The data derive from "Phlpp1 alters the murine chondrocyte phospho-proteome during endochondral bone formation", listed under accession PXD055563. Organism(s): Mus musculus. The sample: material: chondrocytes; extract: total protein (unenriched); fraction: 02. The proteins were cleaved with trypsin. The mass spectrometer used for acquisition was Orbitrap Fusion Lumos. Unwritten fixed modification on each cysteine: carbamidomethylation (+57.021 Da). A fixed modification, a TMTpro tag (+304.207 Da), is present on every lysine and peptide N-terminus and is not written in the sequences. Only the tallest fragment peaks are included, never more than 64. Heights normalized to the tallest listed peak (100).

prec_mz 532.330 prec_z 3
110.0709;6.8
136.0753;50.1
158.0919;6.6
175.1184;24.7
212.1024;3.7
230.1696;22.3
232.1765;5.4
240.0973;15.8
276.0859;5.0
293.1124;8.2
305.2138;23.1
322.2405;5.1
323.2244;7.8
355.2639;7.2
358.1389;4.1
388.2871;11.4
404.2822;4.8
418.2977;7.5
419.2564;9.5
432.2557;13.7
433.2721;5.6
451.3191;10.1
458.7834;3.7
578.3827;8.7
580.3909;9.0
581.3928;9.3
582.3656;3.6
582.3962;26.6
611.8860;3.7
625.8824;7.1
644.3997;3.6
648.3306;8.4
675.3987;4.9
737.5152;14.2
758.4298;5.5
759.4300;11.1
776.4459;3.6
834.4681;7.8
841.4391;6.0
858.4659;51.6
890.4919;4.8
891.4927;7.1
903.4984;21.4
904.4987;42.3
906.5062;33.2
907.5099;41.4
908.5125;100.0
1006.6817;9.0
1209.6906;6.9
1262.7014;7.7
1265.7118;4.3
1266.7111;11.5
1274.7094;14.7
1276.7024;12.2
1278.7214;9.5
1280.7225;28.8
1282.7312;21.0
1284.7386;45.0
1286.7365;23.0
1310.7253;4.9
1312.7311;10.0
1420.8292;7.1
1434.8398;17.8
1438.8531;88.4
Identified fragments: 158.0919 y1-NH3; 175.1184 y1; 305.2138 tag ion; 432.2557 y4; 582.3656 b5^2; 625.8824 b6^2; 648.3306 y6; 737.5152 b1; 841.4391 y8-NH3; 858.4659 y8
Peptide: KPLSESLGR
Reliability: very likely
Close rivals: none in contention
PTMs: only the fixed ones | Molecular formula: C58[13C]14H125N15[15N]4O20 | Share of listed intensity explained: 16% | Cleavages seen: 5 of 8 | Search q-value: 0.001 | Protein: Exosome complex component RRP4 (Exosc2, Q8VBV3) | Position in protein: 12-20